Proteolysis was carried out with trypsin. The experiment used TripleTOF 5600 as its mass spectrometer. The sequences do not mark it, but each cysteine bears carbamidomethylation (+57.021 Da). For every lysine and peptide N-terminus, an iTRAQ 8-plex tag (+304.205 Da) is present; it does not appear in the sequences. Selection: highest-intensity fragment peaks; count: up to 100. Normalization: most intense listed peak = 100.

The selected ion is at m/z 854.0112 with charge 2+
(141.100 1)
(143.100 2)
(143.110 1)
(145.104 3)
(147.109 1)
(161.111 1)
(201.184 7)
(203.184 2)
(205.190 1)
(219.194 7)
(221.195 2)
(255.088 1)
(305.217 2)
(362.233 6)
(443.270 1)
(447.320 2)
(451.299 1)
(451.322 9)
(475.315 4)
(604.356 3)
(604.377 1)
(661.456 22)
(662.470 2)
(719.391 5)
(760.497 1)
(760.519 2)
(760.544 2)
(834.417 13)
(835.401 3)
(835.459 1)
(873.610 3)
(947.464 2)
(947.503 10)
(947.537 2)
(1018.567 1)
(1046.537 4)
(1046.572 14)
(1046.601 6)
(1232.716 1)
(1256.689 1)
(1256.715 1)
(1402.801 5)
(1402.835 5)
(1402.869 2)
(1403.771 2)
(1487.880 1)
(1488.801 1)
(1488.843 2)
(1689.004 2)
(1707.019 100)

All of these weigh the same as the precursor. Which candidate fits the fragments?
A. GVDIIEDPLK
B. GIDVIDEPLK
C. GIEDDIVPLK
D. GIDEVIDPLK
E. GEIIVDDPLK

GIEDDIVPLK, choice C.

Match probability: 99%
Identified fragments: b1+ at 362.23, a2+ at 447.32, y1+ at 451.32, b2+ at 475.32, b3+ at 604.36, y3+ at 661.46, b4+ at 719.39, y4+ at 760.52, b5+ at 834.42, y5+ at 873.61, b6+ at 947.50, b7+ at 1046.57, y8+ at 1232.72, b9+ at 1256.72, precursor+ at 1707.02